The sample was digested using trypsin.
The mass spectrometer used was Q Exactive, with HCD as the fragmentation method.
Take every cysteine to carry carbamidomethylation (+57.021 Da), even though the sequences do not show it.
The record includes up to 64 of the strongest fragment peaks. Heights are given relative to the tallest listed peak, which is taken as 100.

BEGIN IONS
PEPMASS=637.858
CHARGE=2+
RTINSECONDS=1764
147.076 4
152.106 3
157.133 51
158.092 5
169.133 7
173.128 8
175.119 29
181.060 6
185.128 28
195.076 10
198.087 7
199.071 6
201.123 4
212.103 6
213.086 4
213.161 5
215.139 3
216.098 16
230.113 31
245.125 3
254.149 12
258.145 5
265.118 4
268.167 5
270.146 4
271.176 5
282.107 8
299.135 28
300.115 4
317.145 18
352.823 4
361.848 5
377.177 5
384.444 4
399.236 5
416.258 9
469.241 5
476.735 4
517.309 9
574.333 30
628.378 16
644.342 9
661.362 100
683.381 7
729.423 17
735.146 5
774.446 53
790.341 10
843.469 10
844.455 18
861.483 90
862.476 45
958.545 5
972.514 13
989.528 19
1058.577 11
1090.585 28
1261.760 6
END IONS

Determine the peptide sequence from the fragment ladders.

Precursor at m/z 637.858 and 2+, hence neutral mass 1273.701 Da.

In the y series, reading runs from the C-terminus and begins at water plus a proton (19.018):
y1 175.119: +156.101 = R
y ion 416.258: +241.139 = tentatively L/I + Q, order unknown
y ion 517.309: +101.051 = T
y ion 574.333: +57.024 = G
y ion 661.362: +87.029 = S
y ion 774.446: +113.084 = L/I
y ion 861.483: +87.037 = S
y ion 989.528: +128.045 = Q
y ion 1090.585: +101.057 = T
Whole peptide (MH+) minus the last y ion: 184.12 = tentatively A + L/I, order unknown

These steps get as far as [gap 184.12]TQSLSGT[gap 241.139]R, leaving the gaps open. I and L are not distinguished.

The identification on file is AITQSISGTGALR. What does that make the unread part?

184.12: AI, 184.121 by calculation
241.139: GAL, 241.143 by calculation
Calculated mass 1273.699 Da; observed 1273.701 Da.

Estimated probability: 99%
What each peak is:
175.119  y1+
416.258  y4+
517.309  y5+
574.333  y6+
661.362  y7+
774.446  y8+
861.483  y9+
989.528  y10+
1090.585  y11+
185.128  b2+
158.092  y1-NH3+
271.176  y2-NH3+
399.236  y4-NH3+
644.342  y7-NH3+
843.469  y9-H2O+
844.455  y9-NH3+
972.514  y10-NH3+
268.167  b3-H2O+
157.133  a2+
173.128  internal-SI-CO
198.087  internal-QS-H2O
201.123  internal-SI
212.103  internal-TQ-H2O
215.139  internal-IT
216.098  internal-QS
230.113  internal-TQ
258.145  internal-ISG
299.135  internal-TQS-H2O
317.145  internal-TQS